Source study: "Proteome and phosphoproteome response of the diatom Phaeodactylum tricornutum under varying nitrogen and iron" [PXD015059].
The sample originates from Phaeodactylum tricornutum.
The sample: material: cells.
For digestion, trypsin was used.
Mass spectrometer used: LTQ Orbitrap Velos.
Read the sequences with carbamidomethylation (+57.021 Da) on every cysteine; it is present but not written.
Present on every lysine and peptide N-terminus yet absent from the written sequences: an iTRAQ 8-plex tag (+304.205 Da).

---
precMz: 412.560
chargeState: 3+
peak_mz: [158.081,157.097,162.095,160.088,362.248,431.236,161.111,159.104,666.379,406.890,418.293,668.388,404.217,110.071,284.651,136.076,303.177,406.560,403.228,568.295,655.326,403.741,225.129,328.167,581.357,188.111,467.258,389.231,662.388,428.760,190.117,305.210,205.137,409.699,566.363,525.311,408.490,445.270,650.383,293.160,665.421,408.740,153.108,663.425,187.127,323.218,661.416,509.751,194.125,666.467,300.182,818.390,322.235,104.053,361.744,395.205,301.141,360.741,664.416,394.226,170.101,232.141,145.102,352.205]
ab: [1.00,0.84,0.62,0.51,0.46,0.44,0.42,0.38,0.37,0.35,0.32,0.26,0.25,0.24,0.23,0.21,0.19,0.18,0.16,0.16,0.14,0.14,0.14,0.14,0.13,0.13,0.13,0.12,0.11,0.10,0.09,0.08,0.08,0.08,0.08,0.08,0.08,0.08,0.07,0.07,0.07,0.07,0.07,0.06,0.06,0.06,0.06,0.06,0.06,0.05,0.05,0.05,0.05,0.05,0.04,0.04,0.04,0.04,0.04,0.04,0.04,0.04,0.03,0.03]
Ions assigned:
m/z 110.071: Imm-H
m/z 136.076: Imm-Y
m/z 232.141: y2
m/z 284.651: y5^2+
m/z 303.177: y3
m/z 305.210: intact tag
m/z 328.167: y6^2+
m/z 394.226: b4-H2O^2+
m/z 403.228: b4^2+
m/z 406.560: precursor-H2O^3+
m/z 406.890: precursor-NH3^3+
m/z 409.699: y7^2+
m/z 418.293: b1
m/z 431.236: y4
m/z 467.258: b5^2+
m/z 568.295: y5
m/z 581.357: b2
m/z 650.383: b3-H2O
m/z 655.326: y6
m/z 668.388: b3
m/z 818.390: y7
Suggested sequence: LYSHQAGR (90%)
PTMs: only the fixed ones
Monoisotopic mass: 1234.6725 Da
Source protein: Uncharacterized protein (PHATRDRAFT_42663, B7FP39)
Taxon: Phaeodactylum tricornutum
Stretches of unproven order: G7-R8